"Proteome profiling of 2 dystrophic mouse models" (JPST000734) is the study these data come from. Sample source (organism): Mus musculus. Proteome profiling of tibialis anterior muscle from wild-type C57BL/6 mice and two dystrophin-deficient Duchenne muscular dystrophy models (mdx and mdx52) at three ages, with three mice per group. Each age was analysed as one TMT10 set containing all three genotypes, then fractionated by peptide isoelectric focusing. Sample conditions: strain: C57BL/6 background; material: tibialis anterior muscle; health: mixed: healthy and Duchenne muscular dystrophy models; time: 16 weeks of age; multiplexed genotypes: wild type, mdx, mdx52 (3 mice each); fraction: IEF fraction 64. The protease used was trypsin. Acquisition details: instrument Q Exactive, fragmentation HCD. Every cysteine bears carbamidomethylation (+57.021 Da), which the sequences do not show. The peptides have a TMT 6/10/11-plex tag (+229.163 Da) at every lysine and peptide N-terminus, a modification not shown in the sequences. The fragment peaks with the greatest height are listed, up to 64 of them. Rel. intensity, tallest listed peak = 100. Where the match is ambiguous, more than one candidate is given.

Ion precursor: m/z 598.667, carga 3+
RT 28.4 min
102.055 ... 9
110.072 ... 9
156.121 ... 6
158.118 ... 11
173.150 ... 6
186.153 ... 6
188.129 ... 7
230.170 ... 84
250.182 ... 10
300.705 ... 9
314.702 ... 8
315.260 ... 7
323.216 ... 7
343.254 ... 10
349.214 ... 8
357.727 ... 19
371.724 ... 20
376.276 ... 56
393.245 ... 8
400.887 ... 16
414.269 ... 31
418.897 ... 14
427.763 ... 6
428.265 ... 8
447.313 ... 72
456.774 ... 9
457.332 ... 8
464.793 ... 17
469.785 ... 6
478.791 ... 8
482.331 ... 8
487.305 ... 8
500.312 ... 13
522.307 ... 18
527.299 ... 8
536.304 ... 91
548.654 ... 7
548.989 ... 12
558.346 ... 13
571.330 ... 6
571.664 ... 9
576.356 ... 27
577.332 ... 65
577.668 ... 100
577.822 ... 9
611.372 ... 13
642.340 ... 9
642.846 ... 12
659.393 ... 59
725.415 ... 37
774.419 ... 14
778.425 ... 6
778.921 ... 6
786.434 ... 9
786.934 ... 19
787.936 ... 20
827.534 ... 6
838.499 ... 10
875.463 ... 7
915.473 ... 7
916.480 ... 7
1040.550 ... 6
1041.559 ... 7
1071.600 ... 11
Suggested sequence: LRENLTDM[Oxidation]EAK (0.99)
Chemical formula: C70[13C]8H134N18[15N]2O25S
Bonds covered: 10 of 10
Taxon: Mus musculus
Precursor neutral mass: 1792.979 Da
Stretches of unproven order: none
Peak labels: immonium E = 102.055; cleaved tag = 230.170; b(2)^2+ = 250.182; b(3)^2+ = 314.702; a(1) = 315.260; b(1) = 343.254; b(4)^2+ = 371.724; y(1) = 376.276; b(5)^2+ = 428.265; y(2) = 447.313; b(6)-H2O^2+ = 469.785; b(6)^2+ = 478.791; b(2)-NH3 = 482.331; b(7)-H2O^2+ = 527.299; b(7)^2+ = 536.304; y(3)-H2O = 558.346; y(3) = 576.356; parent-CH4SO^3+ = 577.332; parent-CH4SO^3+ M+1 = 577.668; b(3)-NH3 = 611.372; y(4)-CH4SO = 659.393; b(4)-NH3 = 725.415; y(5)-CH4SO = 774.419; b(5)-NH3 = 838.499; y(6)-CH4SO = 875.463; b(7) = 1071.600